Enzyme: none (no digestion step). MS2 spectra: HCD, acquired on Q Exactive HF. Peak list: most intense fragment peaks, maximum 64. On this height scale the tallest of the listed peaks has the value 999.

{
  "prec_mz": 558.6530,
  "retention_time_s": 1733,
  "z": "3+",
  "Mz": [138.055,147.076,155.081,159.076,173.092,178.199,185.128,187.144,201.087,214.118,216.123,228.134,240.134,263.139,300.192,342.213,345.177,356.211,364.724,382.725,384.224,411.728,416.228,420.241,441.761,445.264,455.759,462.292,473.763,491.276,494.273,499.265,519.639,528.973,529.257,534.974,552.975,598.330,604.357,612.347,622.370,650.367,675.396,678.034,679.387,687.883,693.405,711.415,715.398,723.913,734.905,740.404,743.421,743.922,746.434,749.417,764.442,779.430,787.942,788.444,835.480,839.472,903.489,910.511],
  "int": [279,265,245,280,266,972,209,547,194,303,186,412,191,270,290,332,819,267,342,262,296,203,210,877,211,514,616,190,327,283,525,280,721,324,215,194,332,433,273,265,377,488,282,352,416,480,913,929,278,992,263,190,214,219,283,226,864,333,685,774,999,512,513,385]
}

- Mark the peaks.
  [(300.192, "y3"), (494.273, "y5"), (622.370, "y6"), (693.405, "y7"), (764.442, "y8"), (382.725, "y8++"), (835.480, "y9"), (723.913, "y14++"), (787.942, "y15++"), (228.134, "b2"), (499.265, "b4"), (598.330, "b5"), (711.415, "b6"), (356.211, "b6++"), (839.472, "b7"), (420.241, "b7++"), (910.511, "b8"), (455.759, "b8++"), (491.276, "b9++"), (687.883, "b13++"), (185.128, "y2-H2O"), (473.763, "y10-NH3++"), (715.398, "y14-NH3++"), (779.430, "y15-NH3++"), (411.728, "b7-NH3++"), (650.367, "b12-H2O++"), (552.975, "precursor-NH3+++"), (155.081, "int. GP"), (214.118, "int. AAA"), (342.213, "int. AAAK"), (384.224, "int. LQAA"), (788.444, "y15++ 13C")]

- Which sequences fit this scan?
  VQDRVLQAAAKHGPLA
How sure: almost certain, 99%

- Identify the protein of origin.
  Rhodanese domain-containing protein (LOC112282921, A0A7I4DPW0), residues 687 to 702.

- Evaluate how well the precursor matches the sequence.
  Theoretical m/z = 558.6530, thus error = -0.1 ppm.